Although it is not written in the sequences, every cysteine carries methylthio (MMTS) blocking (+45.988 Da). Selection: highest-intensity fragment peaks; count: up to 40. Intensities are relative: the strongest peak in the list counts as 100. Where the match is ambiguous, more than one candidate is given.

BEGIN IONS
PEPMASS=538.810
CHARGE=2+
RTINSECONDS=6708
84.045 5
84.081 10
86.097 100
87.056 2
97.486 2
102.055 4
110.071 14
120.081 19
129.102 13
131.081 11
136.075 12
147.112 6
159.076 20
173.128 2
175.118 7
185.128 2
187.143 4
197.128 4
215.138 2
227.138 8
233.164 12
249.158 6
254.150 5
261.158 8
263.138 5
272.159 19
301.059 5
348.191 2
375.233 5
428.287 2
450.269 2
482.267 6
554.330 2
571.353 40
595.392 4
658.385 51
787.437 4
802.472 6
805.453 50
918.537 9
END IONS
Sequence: SALFSPVSLR (0.99)
Elemental formula: C49H81N13O14
Theoretical neutral mass: 1075.6026 Da
Explained intensity: 76%
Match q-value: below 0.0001
Organism: Saccharomyces cerevisiae
Precursor neutral mass: 1075.605 Da
Order not shown by the fragments: S1-A2, P6-V7, S8-L9
Peak identities:
86.097	immonium L/I
658.385	y6
805.453	y7
571.353	y5
159.076	b2
272.159	b3
120.081	immonium F
233.164	int. LF-CO
131.081	a2
918.537	y8
261.158	int. LF
175.118	y1
254.150	b3-H2O
375.233	y3
787.437	y7-H2O
197.128	int. PV
554.330	y5-NH3
185.128	int. AL
348.191	int. LFS

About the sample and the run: Taxon: Saccharomyces cerevisiae. The sample: material: whole cell lysate, affinity pulldown eluate; medium: YPD; time: mid-exponential phase. The enzyme used for digestion was trypsin. Acquisition instrument: Q Exactive.